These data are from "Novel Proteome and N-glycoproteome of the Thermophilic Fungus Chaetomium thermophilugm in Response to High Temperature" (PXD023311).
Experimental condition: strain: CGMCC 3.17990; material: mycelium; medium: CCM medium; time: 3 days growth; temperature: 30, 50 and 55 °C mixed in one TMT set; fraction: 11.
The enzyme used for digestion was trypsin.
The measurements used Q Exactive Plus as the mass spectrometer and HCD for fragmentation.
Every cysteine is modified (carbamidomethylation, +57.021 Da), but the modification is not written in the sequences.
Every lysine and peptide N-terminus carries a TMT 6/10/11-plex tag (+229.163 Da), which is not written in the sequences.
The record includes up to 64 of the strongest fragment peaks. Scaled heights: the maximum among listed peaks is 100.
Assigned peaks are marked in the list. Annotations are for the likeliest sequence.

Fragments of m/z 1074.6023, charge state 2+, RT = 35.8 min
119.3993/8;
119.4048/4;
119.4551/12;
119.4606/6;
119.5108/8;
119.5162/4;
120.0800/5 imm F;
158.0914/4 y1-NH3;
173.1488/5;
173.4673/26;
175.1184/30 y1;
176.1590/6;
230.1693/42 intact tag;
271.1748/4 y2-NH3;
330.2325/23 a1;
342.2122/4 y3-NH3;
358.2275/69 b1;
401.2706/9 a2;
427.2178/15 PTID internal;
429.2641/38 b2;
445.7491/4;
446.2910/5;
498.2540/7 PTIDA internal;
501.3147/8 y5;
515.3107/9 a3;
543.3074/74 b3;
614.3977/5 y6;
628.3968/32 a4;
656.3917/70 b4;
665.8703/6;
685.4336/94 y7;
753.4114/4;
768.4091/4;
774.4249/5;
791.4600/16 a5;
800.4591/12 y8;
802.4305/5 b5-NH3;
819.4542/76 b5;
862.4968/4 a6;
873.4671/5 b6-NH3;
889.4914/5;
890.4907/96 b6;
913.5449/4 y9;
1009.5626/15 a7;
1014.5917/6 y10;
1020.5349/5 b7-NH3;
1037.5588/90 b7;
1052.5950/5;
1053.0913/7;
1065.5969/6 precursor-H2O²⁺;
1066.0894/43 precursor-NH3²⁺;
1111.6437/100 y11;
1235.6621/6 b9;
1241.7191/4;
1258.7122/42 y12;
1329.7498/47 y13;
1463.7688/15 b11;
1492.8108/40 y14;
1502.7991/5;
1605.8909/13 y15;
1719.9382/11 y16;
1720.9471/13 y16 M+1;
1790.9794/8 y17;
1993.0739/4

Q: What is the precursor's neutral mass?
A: That works out to 2147.190 Da: (m/z − 1.00728) × 2.

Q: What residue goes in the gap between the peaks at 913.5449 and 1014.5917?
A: The separation is 101.0468, consistent with threonine (T) at residue mass 101.0477.

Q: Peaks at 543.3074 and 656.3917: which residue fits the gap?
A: A gap of 113.0843 fits leucine or isoleucine (L/I), residue mass 113.0841.

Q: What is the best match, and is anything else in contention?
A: QANLYAFPTIDALAAALR
Estimated confidence: confident, 99%
Competing matches: nothing close